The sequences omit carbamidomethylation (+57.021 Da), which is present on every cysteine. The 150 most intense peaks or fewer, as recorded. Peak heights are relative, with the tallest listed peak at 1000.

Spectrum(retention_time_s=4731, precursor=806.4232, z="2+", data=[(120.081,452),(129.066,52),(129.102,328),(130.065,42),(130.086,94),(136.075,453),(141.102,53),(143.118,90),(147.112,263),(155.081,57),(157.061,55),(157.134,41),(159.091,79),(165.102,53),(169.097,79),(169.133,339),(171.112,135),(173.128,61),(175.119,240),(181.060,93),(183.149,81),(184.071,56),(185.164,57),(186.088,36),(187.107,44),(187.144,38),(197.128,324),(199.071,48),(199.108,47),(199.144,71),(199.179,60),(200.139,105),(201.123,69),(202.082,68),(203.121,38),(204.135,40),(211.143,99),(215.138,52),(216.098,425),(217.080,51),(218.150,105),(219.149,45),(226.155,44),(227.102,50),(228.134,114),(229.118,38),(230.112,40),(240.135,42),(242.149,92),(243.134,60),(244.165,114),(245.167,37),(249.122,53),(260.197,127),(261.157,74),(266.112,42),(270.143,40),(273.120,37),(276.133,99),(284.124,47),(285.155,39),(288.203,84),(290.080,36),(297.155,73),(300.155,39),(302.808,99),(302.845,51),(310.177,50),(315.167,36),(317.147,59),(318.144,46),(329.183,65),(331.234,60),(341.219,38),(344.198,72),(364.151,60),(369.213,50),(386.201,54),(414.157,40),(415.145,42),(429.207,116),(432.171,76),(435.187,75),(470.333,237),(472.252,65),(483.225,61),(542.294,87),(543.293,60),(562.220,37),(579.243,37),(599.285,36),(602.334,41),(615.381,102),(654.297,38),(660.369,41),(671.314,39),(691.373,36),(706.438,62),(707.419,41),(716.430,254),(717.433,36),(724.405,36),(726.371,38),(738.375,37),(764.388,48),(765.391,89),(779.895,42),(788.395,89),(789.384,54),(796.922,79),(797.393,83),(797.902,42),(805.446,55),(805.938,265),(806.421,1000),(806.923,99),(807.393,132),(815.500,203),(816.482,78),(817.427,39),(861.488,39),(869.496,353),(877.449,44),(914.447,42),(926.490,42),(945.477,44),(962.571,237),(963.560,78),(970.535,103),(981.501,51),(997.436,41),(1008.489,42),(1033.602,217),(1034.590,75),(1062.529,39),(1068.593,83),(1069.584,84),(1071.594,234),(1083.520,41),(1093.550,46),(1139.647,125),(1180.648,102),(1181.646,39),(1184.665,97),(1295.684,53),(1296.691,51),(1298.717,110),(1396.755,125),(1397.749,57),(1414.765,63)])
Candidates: {"SQTDFAFVTGNLIAK": "99%"}
Modified residues: none | Monoisotopic mass: 1610.8304 Da | Precursor mass error: +0.9 ppm | Explained intensity: 35% | From protein: Platelet-activating factor acetylhydrolase 2, cytoplasmic (Pafah2, Q8VDG7) | Position in protein: 314-328 | Protein's organism: Mus musculus | Measured neutral mass: 1610.832 Da
Peak identities:
806.421 p(2+)
120.081 imm(F)
216.098 b2
129.102 y1-H2O
147.112 y1
716.430 y7
962.571 y9
1033.602 y10
815.500 y8
1396.755 y13
218.150 y2
200.139 y2-H2O
615.381 y6
806.923 p(2+) iso1
130.086 y1-NH3
432.171 b4
435.187 int. TDFA
201.123 y2-NH3
364.151 int. TDF
331.234 y3
317.147 b3
1397.749 y13 iso1
386.201 int. TGNL
1295.684 y12
1296.691 y12 iso1
199.071 b2-NH3
415.145 b4-NH3
414.157 b4-H2O
285.155 int. GNL
341.219 int. NLI
273.120 int. TGN
579.243 b5
562.220 b5-NH3
717.433 y7 iso1

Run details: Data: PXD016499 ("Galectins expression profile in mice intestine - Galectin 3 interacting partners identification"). The material is from Mus musculus. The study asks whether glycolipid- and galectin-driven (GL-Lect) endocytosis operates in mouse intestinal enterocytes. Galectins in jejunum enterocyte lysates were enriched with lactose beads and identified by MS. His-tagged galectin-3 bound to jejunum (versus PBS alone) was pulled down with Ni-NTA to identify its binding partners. Proteins were cut into peptides with trypsin. Note that fragmentation was by HCD.